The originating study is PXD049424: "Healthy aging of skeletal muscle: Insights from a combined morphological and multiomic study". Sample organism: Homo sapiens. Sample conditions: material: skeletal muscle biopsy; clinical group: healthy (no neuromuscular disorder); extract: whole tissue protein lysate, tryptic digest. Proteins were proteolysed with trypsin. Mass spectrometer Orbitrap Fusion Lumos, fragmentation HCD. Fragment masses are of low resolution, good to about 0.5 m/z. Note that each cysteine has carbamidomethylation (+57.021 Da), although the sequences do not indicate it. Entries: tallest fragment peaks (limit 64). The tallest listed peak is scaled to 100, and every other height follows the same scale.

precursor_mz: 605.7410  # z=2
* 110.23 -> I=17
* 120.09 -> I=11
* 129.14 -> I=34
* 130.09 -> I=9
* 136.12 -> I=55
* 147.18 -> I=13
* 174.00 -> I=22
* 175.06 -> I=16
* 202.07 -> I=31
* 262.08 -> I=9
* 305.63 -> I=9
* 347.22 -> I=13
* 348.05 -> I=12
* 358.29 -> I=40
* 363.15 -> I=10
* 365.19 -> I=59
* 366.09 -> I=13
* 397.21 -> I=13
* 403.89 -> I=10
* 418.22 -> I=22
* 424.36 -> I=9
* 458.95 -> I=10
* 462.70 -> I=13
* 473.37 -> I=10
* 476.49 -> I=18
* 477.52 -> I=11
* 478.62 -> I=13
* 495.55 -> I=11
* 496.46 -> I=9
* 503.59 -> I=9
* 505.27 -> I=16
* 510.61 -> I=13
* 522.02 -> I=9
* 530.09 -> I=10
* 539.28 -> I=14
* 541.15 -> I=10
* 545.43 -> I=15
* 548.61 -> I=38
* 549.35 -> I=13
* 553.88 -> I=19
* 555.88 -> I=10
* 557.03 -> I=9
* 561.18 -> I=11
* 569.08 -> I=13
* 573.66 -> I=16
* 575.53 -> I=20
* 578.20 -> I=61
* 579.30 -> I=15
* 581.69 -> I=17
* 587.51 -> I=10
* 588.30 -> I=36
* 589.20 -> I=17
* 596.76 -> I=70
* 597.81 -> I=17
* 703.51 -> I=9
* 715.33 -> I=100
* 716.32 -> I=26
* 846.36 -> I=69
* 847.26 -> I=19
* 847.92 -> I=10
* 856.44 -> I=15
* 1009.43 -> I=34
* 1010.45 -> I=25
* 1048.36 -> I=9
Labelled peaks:
y5: 715.33
prec-H2O++: 596.76
y6: 846.36
y4: 578.20
b3: 365.19
immonium Y: 136.12
y5++: 358.29
y8++: 548.61
y7: 1009.43
b2: 202.07
y5 isotope: 716.32
y7 isotope: 1010.45
y3: 418.22
y6 isotope: 847.26
immonium H: 110.23
y7++: 505.27
y4 isotope: 579.30
b3 isotope: 366.09
b3-H2O: 347.22
Possible peptides:
  NSYMHCNER: 99%
Modified residues: only the fixed ones; Molecular formula: C47H71N17O17S2; Theoretical neutral mass: 1209.4655 Da; Precursor mass error: +1.6 ppm; Share of listed intensity explained: 54%; From protein: Nebulin-related-anchoring protein (NRAP, Q86VF7); Location: 1470-1478; Species: Homo sapiens; Residues whose order the peaks leave open: N7-R9